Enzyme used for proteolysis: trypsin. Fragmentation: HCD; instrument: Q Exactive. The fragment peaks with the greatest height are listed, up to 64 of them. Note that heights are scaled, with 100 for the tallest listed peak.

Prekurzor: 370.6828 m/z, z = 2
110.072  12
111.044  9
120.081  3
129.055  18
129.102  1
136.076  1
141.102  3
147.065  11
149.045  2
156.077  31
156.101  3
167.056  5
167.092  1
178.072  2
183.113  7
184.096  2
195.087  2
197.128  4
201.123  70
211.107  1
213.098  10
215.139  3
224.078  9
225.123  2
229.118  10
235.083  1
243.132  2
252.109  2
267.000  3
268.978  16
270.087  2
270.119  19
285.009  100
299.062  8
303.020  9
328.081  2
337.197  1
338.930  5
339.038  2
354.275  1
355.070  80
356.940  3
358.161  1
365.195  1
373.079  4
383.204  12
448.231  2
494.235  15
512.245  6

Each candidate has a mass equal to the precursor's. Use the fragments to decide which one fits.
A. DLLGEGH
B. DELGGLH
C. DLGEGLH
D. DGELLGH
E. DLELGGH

E fits best. Compare the matched b and y ions: 4 for A, 3 for B, 3 for C, 2 for D and 7 for E.

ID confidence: 0.98
Marked peaks: 110.07 is imm(H); 156.08 is y1; 195.09 is y2-H2O; 201.12 is a2; 211.11 is b2-H2O; 213.10 is y2; 229.12 is b2; 252.11 is y3-H2O; 270.12 is y3; 358.16 is b3; 365.20 is y4-H2O; 383.20 is y4; 494.24 is y5-H2O; 512.25 is y5